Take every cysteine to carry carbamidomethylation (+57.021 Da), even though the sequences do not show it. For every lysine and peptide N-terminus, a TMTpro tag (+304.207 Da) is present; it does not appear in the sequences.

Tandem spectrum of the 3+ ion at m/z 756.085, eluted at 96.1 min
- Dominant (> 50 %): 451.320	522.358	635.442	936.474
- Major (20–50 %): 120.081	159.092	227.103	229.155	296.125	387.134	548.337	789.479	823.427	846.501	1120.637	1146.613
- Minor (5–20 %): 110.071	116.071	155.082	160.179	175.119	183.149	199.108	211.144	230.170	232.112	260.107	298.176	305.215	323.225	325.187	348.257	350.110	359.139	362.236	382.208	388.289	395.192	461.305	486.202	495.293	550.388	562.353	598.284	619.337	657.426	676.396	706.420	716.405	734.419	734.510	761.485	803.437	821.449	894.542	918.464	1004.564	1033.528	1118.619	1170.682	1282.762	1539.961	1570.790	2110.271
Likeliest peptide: GVSWSDPLPECVIAK [secure, 99%]
Backbone bonds with an ion: 13 of 14
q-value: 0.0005
Protein: C4b-binding protein alpha chain (C4bpa, Q63514)
Protein's organism: Rattus norvegicus
Observed mass: 2265.233 Da
Order not shown by the fragments: P9-E10
Identified fragments: 451.320: y(1), 522.358: y(2), 635.442: y(3), 734.510: y(4), 894.542: y(5), 1120.637: y(7), 362.236: b(1), 461.305: b(2), 548.337: b(3), 734.419: b(4), 821.449: b(5), 936.474: b(6), 1033.528: b(7), 1146.613: b(8), 716.405: b(4)-18, 803.437: b(5)-18, 918.464: b(6)-18, 706.420: a(4), 1118.619: a(8), 183.149: internal-PL-28, 199.108: internal-PE-28, 211.144: internal-PL, 227.103: internal-PE, 232.112: internal-CV-28, 260.107: internal-CV, 387.134: internal-PEC, 486.202: internal-WSDP, 159.092: imm(W), 305.215: intact tag

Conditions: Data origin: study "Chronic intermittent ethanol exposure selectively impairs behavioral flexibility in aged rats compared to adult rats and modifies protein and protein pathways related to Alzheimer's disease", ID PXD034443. Sample species: Rattus norvegicus. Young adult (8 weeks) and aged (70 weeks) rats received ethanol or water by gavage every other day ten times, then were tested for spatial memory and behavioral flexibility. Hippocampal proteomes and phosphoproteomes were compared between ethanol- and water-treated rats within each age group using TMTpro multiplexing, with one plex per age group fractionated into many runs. Recorded for this sample: material: hippocampus; time: young adult (8 weeks old at start); tmt mix: ethanol gavage and water gavage rats; fraction: 4. Proteolysis: trypsin. Mass spectrometer used: Q Exactive HF.